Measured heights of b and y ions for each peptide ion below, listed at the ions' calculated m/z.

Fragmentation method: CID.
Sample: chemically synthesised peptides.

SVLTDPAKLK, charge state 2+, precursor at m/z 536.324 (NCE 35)
187.1077 164 b2+
260.1969 38 y2+
278.6945 11 y5++
300.1918 101 b3+
336.2080 18 y6++
386.7318 36 y7++
388.2918 19 y3+
401.2395 50 b4+
443.2738 999 y8++
459.3289 11 y4+
463.2713 5 b9++
492.8080 43 y9++
516.2664 102 b5+
556.3817 628 y5+
613.3192 3 b6+
671.4086 260 y6+
684.3563 17 b7+
772.4564 483 y7+
812.4512 28 b8+
885.5404 412 y8+
925.5353 88 b9+
984.6088 1 y9+

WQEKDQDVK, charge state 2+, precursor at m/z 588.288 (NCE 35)
245.1370 5 y4++
246.1812 474 y2+
315.1452 98 b2+
344.1585 8 b5++
361.2082 19 y3+
366.6980 4 y6++
431.2193 8 y7++
444.1878 70 b3+
465.7012 27 b7++
489.2667 214 y4+
495.2485 62 y8++
515.2354 25 b8++
572.2827 102 b4+
604.2937 96 y5+
687.3097 184 b5+
732.3887 126 y6+
815.3682 29 b6+
861.4312 418 y7+
930.3952 999 b7+
989.4898 33 y8+
1029.4636 189 b8+

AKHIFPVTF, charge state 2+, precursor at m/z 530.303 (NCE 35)
166.0863 88 y1+
200.1394 38 b2+
267.1339 394 y2+
299.1790 5 b5++
337.1983 20 b3+
366.2024 8 y3+
397.2396 57 b7++
430.7369 19 y7++
447.7634 999 b8++
450.2823 420 b4+
463.2551 672 y4+
597.3508 678 b5+
610.3235 467 y5+
694.4035 21 b6+
723.4076 20 y6+
793.4719 518 b7+
860.4665 97 y7+
894.5196 165 b8+

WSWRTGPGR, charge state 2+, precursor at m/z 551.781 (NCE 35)
175.1190 228 y1+
193.6110 9 y4++
232.1404 12 y2+
244.1348 34 y5++
274.1186 136 b2+
322.1854 97 y6++
329.1932 198 y3+
359.1770 15 b5++
386.2146 524 y4+
415.2250 260 y7++
436.2141 45 b7++
458.7410 403 y8++
460.1979 102 b3+
464.7249 101 b8++
487.2623 999 y5+
616.2991 426 b4+
643.3634 22 y6+
717.3467 189 b5+
774.3682 242 b6+
829.4427 46 y7+
871.4210 34 b7+
916.4748 33 y8+
928.4424 531 b8+

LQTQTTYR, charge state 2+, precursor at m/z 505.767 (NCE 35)
175.1190 9 y1+
242.1499 288 b2+
338.1823 40 y2+
343.1976 49 b3+
385.1956 9 y6++
439.2299 45 y3+
449.2249 55 y7++
471.2562 30 b4+
540.2776 105 y4+
572.3038 17 b5+
668.3362 121 y5+
673.3515 9 b6+
769.3839 999 y6+
836.4149 11 b7+
897.4424 10 y7+

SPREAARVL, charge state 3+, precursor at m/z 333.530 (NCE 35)
132.1019 47 y1+
171.1002 14 b3++
185.0921 34 b2+
194.1394 1 y3++
229.6579 36 y4++
231.1703 22 y2+
235.6215 75 b4++
265.1765 36 y5++
271.1401 219 b5++
306.6586 25 b6++
329.6978 1 y6++
341.1932 12 b3+
384.7092 118 b7++
387.2714 145 y3+
407.7483 337 y7++
434.2434 290 b8++
456.2747 999 y8++
458.3085 452 y4+
470.2358 55 b4+
529.3456 76 y5+
541.2729 32 b5+
612.3100 1 b6+
658.3882 7 y6+

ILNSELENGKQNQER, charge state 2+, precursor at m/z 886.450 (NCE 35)
304.1616 55 y2+
341.2183 47 b3+
428.2504 37 b4+
430.2227 5 y7++
432.2201 80 y3+
487.2441 36 y8++
546.2631 396 y4+
551.7654 20 y9++
557.2930 129 b5+
608.3074 112 y10++
670.3770 81 b6+
670.8439 11 b12++
672.8287 67 y11++
674.3217 670 y5+
716.3448 306 y12++
734.8732 9 b13++
773.3662 947 y13++
799.3945 104 b14++
799.4196 104 b7+
802.4166 195 y6+
829.9083 362 y14++
859.4380 655 y7+
913.4625 66 b8+
970.4840 68 b9+
973.4810 999 y8+
1098.5790 102 b10+
1102.5236 887 y9+
1215.6077 803 y10+
1226.6376 188 b11+
1340.6804 78 b12+
1344.6503 146 y11+
1431.6823 122 y12+
1468.7390 59 b13+
1545.7252 108 y13+
1597.7816 143 b14+
1658.8092 2 y14+

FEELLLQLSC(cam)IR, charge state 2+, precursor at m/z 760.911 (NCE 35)
277.1183 72 b2+
288.2030 115 y2+
406.1609 104 b3+
445.2498 4 y7++
448.2337 639 y3+
519.2449 166 b4+
535.2657 999 y4+
558.3339 29 y9++
622.8552 82 y10++
632.3290 286 b5+
648.3497 570 y5+
687.3765 47 y11++
745.4131 454 b6+
776.4083 654 y6+
873.4716 328 b7+
889.4924 674 y7+
986.5557 634 b8+
1002.5765 255 y8+
1073.5878 503 b9+
1115.6605 78 y9+
1233.6184 77 b10+
1244.7031 85 y10+
1346.7024 154 b11+
1373.7457 5 y11+

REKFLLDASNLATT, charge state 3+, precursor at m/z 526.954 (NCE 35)
221.1132 89 y2+
281.1608 1 b4++
286.1510 4 b2+
292.1503 5 y3+
337.7029 19 b5++
394.2449 62 b6++
405.2344 3 y4+
414.2459 10 b3+
451.7584 106 b7++
487.2769 602 b8++
530.7929 4 b9++
561.3143 7 b4+
587.8144 71 b10++
606.3093 2 y6+
644.3564 104 b11++
647.3561 2 y12++
674.3984 18 b5+
677.3464 1 y7+
679.8750 894 b12++
730.3988 999 b13++
787.4825 4 b6+
792.3734 1 y8+
902.5094 2 b7+
905.4575 1 y9+
973.5466 2 b8+
1018.5415 1 y10+
1174.6215 2 b10+